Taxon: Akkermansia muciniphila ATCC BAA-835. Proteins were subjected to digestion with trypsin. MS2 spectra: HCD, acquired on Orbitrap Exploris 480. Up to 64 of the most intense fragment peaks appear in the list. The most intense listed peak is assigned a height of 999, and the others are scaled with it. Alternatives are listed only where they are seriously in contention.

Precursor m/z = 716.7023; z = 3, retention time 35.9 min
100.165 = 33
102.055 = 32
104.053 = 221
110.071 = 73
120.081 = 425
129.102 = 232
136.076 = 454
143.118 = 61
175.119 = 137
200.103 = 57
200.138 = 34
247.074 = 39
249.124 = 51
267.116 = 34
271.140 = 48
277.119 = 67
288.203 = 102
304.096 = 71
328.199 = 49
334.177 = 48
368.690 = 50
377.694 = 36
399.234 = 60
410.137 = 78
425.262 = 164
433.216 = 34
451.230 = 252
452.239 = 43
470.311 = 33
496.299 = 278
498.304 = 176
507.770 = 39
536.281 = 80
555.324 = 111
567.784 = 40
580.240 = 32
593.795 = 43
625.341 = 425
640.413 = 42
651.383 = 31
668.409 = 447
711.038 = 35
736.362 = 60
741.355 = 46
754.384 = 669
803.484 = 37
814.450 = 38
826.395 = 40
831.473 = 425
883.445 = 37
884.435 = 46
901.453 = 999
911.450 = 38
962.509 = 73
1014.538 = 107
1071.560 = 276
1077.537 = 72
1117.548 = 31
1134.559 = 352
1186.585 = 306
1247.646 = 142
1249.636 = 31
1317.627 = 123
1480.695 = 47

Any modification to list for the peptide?
No, none.

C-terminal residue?
Arginine, symbol R.

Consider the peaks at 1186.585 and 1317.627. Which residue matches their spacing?
The difference is 131.042, which corresponds to methionine (M), residue mass 131.040.

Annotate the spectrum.
102.06 -> imm(E) | 104.05 -> imm(M) | 110.07 -> imm(H) | 120.08 -> imm(F) | 136.08 -> imm(Y) | 175.12 -> y1 | 200.10 -> internal-AQ | 200.14 -> b2 | 247.07 -> internal-MD | 249.12 -> internal-FE-CO | 271.14 -> internal-AQA | 277.12 -> internal-FE | 288.20 -> y2 | 304.10 -> internal-MDG | 328.20 -> b3 | 334.18 -> internal-GLY | 368.69 -> y6-H2O++ | 377.69 -> y6++ | 399.23 -> b4 | 410.14 -> internal-YMD | 425.26 -> y3 | 451.23 -> y7++ | 470.31 -> a5 | 496.30 -> y4 | 498.30 -> b5 | 507.77 -> y8++ | 536.28 -> y9++ | 555.32 -> b6 | 567.78 -> b11++ | 593.80 -> y10++ | 625.34 -> y5 | 640.41 -> a7 | 651.38 -> b7-NH3 | 668.41 -> b7 | 754.38 -> y6 | 814.45 -> b8-NH3 | 831.47 -> b8 | 883.45 -> y7-H2O | 901.45 -> y7 | 962.51 -> b9 | 1014.54 -> y8 | 1071.56 -> y9 | 1077.54 -> b10 | 1134.56 -> b11 | 1186.59 -> y10 | 1247.65 -> b12 | 1317.63 -> y11 | 1480.70 -> y12

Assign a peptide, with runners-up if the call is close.
KAQAVGLYMDGLFEEAHLR
How sure: 99%

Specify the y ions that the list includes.
y1, y2, y3, y4, y5, y6, y7, y8, y9, y10, y11 and y12.

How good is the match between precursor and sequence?
With a calculated m/z of 716.7017, the error comes to +0.8 ppm.